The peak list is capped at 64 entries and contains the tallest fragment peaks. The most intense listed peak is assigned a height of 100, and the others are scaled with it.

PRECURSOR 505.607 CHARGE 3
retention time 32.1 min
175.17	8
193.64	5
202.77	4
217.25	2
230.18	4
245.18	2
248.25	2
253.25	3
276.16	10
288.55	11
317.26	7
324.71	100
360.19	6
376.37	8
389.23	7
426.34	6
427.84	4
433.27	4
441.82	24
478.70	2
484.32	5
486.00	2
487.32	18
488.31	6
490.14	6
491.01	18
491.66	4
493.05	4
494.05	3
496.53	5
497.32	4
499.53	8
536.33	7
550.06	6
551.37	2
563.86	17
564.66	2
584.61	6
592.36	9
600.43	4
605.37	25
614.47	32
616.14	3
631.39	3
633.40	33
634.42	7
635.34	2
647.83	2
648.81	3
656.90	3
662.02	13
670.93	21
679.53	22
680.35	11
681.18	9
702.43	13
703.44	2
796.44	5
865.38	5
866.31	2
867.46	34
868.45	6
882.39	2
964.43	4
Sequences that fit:
* (+229.16)-RFDAM(+31.99)PFTLR (0.90)
PTMs: a TMT 6/10/11-plex tag on the N-terminus and dioxidation on M5
Chemical formula: C65[13C]4H108N17[15N]O18S
Calculated monoisotopic mass: 1513.7914 Da
Bonds covered: 9 of 9
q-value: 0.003
From protein: Proliferation-associated protein 2G4 (PA2G4, Q9UQ80)
Residues: 272-281
Protein's organism: Homo sapiens
Measured neutral mass: 1513.799 Da
Marked peaks: 175.17 [y1], 193.64 [b1²⁺], 317.26 [y5²⁺], 324.71 [b3²⁺], 360.19 [b4²⁺], 389.23 [y3], 441.82 [b5²⁺], 491.66 [y8²⁺], 536.33 [y4], 563.86 [b7²⁺], 605.37 [b8-H2O²⁺], 614.47 [b8²⁺], 631.39 [b3-NH3], 633.40 [y5], 634.42 [y5 M+1], 662.02 [b9-H2O²⁺], 670.93 [b9²⁺], 702.43 [b4-NH3], 703.44 [b4-NH3 M+1], 796.44 [y6], 865.38 [b5-NH3], 866.31 [b5-NH3 M+1], 867.46 [y7], 868.45 [y7 M+1], 882.39 [b5]

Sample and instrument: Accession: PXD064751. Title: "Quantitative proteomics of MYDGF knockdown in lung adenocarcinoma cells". Biological source: Homo sapiens. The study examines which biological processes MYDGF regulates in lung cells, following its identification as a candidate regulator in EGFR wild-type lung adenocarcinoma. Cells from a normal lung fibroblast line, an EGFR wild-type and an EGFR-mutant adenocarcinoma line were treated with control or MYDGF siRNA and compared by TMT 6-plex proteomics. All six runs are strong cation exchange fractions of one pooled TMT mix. The peptides come from proteins digested with trypsin. How were the spectra acquired? On Orbitrap Fusion Lumos, using CID. Fragment masses are of low resolution, good to about 0.5 m/z.